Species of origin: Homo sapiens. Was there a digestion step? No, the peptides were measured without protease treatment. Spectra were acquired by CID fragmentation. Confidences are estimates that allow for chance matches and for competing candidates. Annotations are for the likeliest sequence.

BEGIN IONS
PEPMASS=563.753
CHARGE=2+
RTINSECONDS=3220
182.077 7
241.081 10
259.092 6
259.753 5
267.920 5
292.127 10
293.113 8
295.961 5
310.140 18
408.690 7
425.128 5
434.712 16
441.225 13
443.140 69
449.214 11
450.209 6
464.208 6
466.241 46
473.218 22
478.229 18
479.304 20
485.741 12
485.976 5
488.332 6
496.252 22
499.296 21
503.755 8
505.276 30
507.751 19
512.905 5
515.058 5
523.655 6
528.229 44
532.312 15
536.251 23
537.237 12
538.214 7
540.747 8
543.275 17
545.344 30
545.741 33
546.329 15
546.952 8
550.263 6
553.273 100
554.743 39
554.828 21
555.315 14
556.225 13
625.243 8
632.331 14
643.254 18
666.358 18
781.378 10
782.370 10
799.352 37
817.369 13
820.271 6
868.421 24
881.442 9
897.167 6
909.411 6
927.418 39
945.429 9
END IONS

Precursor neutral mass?
Taking the proton mass 1.00728 off the m/z and then multiplying by 2 gives 1125.491 Da.

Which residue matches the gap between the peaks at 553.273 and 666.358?
Observed difference: 113.085. Matching residue: leucine or isoleucine (L/I). Residue mass: 113.084.

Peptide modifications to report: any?
No reportable modification.

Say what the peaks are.
310.14  y2+ +QY
466.24  y3+ +R
553.27  y4+ +S
666.36  y5+ +L
781.38  y6+ +D
868.42  y7+ +S
434.71  y7++
259.09  b2+ +EE
817.37  b7+
945.43  b8+ +Q
473.22  b8++
292.13  y2-H2O+
293.11  y2-NH3+
449.21  y3-NH3+
536.25  y4-NH3+
241.08  b2-H2O+
443.14  b4-H2O+
556.23  b5-H2O+
643.25  b6-H2O+
799.35  b7-H2O+
927.42  b8-H2O+
464.21  b8-H2O++
554.74  prec-H2O++

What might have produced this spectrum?
EESDLSRQY [99%]

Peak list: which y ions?
y2, y3, y4, y5, y6 and y7.

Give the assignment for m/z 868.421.
At m/z 868.421: y7+, corresponding to the last 7 residues (SDLSRQY), charge 1+.

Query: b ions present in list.
b2, b7 and b8.